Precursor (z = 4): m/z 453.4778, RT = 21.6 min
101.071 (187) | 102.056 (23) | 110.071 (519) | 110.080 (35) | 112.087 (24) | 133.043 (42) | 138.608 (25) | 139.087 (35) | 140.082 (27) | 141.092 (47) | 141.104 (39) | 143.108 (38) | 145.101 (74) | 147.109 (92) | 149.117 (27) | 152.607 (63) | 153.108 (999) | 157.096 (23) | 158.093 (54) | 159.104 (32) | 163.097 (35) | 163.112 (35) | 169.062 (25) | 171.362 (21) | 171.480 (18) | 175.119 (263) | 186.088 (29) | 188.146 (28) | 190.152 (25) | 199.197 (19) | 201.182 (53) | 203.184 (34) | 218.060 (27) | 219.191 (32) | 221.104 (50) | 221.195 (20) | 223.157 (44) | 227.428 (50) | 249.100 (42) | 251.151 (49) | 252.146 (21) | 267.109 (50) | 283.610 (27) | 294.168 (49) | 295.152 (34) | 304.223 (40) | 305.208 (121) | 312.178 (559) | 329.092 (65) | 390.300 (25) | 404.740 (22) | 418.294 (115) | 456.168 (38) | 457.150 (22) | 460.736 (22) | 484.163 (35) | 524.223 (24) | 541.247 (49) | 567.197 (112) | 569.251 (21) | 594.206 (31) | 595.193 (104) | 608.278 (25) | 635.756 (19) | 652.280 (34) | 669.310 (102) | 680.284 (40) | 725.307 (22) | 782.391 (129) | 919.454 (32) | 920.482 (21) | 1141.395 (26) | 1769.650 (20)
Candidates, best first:
* [iTRAQ8plex]-IQGC[Carbamidomethyl]EHLQNDHR	99%
Modified residues: an iTRAQ 8-plex tag on the N-terminus and carbamidomethylation on C4 | Calculated monoisotopic mass: 1809.8847 Da | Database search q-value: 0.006 | Measured neutral mass: 1809.882 Da
Labelled peaks: y2 at 312.178, immonium H at 110.071, y1 at 175.119, immonium Q at 101.071, y6 at 782.391, b1 at 418.294, y5 at 669.310, y1-NH3 at 158.093, y2-H2O at 294.168, y4 at 541.247, immonium C(cam) at 133.043, int GC[Carbamidomethyl]EH at 484.163, y5-NH3 at 652.280, y2-NH3 at 295.152, y7 at 919.454, a1 at 390.300, immonium R-NH3 at 112.087, y4-NH3 at 524.223, immonium E at 102.056

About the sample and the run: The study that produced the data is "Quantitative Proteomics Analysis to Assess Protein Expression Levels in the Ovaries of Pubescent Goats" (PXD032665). Taxonomy: Capra hircus. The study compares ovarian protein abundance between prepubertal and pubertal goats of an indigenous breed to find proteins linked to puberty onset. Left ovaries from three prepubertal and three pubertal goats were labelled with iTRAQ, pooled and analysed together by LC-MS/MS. Experimental condition: strain: Anhui white goat; material: ovary; itraq mix: prepubertal and pubertal ovaries. The digesting enzyme was trypsin. Measurements were performed with Q Exactive HF as the instrument.